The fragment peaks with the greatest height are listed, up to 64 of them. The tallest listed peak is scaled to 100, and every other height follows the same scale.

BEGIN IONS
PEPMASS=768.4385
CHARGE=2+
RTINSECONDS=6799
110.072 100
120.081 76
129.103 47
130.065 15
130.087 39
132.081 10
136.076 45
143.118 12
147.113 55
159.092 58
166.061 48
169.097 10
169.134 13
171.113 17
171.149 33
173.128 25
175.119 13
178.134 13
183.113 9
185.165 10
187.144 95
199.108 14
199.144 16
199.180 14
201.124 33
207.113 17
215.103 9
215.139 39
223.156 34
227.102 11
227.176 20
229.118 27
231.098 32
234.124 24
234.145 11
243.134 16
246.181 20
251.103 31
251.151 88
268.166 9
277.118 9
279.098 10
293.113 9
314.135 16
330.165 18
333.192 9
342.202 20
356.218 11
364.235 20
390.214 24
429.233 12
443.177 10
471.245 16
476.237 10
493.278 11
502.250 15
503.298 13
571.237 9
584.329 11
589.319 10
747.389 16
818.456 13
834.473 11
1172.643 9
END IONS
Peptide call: IHIELLDLLDDVK, probability 99%
Monoisotopic mass: 1534.8607 Da; Share of listed intensity explained: 33%; Backbone bonds with an ion: 8 of 12; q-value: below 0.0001; Measured neutral mass: 1534.862 Da; Order not shown by the fragments: I1-H2, L5-D7
Fragment assignments:
110.072 → imm(H)
129.103 → y1-H2O+
130.087 → y1-NH3+
147.113 → y1+
223.156 → a2+
246.181 → y2+
251.151 → b2+
342.202 → internal LLD
356.218 → internal IEL
364.235 → b3+
471.245 → internal ELLD
476.237 → y4+
493.278 → b4+
589.319 → y5+
834.473 → b7+
1172.643 → y10+

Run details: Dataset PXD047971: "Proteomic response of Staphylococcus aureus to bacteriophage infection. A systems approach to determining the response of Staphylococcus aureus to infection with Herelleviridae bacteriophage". The sample under study is from Staphylococcus aureus. Sample conditions: strain: SA191REV (sequence type 239); material: cells; medium: LB. Protease used: trypsin. MS instrument: Q Exactive HF.